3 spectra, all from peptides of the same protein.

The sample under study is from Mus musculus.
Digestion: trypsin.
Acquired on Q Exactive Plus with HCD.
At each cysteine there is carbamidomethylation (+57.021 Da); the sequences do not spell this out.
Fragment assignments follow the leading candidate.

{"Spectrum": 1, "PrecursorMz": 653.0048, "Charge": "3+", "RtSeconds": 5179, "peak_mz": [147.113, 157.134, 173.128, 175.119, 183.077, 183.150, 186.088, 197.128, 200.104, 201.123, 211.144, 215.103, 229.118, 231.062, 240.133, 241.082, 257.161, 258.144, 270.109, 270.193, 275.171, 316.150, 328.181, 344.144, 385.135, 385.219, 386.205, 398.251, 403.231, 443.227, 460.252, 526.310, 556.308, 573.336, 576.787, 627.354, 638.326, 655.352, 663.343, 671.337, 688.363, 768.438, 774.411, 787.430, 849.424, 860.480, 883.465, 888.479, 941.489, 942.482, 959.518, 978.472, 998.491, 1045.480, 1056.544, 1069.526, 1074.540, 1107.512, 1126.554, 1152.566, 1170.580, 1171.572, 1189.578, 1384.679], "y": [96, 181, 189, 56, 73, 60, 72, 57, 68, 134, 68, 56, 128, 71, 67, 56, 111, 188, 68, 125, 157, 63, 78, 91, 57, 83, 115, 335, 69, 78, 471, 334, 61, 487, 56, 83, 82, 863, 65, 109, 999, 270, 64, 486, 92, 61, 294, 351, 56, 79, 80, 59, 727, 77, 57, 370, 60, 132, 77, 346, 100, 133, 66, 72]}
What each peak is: 147.113 is y1 +K | 275.171 is y2 +Q | 403.231 is y3 +Q | 460.252 is y4 +G | 573.336 is y5 +L | 688.363 is y6 +D | 787.430 is y7 +V | 888.479 is y8 +T | 959.518 is y9 +A | 1074.540 is y10 +D | 1189.578 is y11 +D | 270.193 is b2 +RL | 398.251 is b3 +Q | 526.310 is b4 +Q | 655.352 is b5 +E | 328.181 is b5²⁺ | 768.438 is b6 +L | 883.465 is b7 +D | 998.491 is b8 +D | 1069.526 is b9 +A | 1170.580 is b10 +T | 1384.679 is b12 +VD | 257.161 is y2-H2O | 258.144 is y2-NH3 | 386.205 is y3-NH3 | 443.227 is y4-NH3 | 556.308 is y5-NH3 | 671.337 is y6-NH3 | 385.219 is y7-H2O²⁺ | 942.482 is y9-NH3 | 1056.544 is y10-H2O | 1171.572 is y11-H2O | 638.326 is b5-NH3 | 1152.566 is b10-H2O | 576.787 is b10-H2O²⁺ | 627.354 is a5 | 173.128 is TV-CO internal | 186.088 is GQ internal | 201.123 is TV internal | 215.103 is VD internal | 229.118 is LD internal | 231.062 is DD internal | 316.150 is TVD internal | 344.144 is LDD internal
Rank 1: RLQQELDDATVDLGQQK - very high

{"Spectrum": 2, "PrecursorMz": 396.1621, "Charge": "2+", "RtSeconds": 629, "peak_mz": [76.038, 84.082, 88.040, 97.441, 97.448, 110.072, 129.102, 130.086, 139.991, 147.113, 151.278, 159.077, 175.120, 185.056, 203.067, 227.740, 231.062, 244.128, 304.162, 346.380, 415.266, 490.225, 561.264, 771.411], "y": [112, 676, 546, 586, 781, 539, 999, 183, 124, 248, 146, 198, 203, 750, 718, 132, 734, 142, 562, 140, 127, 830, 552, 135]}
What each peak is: 175.120 is y1 +R | 304.162 is y2 +E | 490.225 is y4 +GE | 561.264 is y5 +A | 231.062 is b2 +DD | 88.040 is a1 | 203.067 is a2
Rank 1: DDAGEER - high

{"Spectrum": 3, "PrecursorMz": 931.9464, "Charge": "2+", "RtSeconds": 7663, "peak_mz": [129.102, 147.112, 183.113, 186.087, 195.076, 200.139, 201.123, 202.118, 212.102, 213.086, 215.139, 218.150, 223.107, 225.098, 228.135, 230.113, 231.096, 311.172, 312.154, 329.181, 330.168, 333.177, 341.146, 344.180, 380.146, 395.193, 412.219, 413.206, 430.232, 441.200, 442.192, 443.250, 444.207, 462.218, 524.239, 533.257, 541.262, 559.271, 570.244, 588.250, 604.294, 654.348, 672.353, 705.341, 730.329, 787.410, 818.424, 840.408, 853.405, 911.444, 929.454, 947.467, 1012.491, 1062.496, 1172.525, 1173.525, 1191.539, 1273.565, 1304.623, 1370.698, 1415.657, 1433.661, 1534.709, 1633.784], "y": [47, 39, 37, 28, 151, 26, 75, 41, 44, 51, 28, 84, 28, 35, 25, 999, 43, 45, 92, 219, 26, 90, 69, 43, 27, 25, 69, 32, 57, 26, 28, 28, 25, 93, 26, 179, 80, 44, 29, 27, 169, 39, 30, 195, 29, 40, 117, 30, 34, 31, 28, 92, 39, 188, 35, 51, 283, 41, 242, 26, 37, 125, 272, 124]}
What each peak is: 147.112 is y1 +K | 218.150 is y2 +A | 333.177 is y3 +D | 462.218 is y4 +E | 533.257 is y5 +A | 604.294 is y6 +A | 705.341 is y7 +T | 818.424 is y8 +L | 947.467 is y9 +E | 1062.496 is y10 +D | 1191.539 is y11 +E | 1304.623 is y12 +L | 1433.661 is y13 +E | 1534.709 is y14 +T | 1633.784 is y15 +V | 230.113 is b2 +TQ | 329.181 is b3 +V | 430.232 is b4 +T | 559.271 is b5 +E | 672.353 is b6 +L | 129.102 is y1-H2O | 200.139 is y2-H2O | 201.123 is y2-NH3 | 444.207 is y4-H2O | 929.454 is y9-H2O | 1173.525 is y11-H2O | 1415.657 is y13-H2O | 212.102 is b2-H2O | 213.086 is b2-NH3 | 311.172 is b3-H2O | 312.154 is b3-NH3 | 412.219 is b4-H2O | 413.206 is b4-NH3 | 541.262 is b5-H2O | 654.348 is b6-H2O | 202.118 is a2 | 215.139 is LT internal | 228.135 is QV internal | 231.096 is TE internal | 330.168 is VTE internal | 344.180 is TEL internal | 443.250 is VTEL internal
Rank 1: TQVTELEDELTAAEDAK - very high

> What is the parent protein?
Myosin-14 (Myh14, Q6URW6).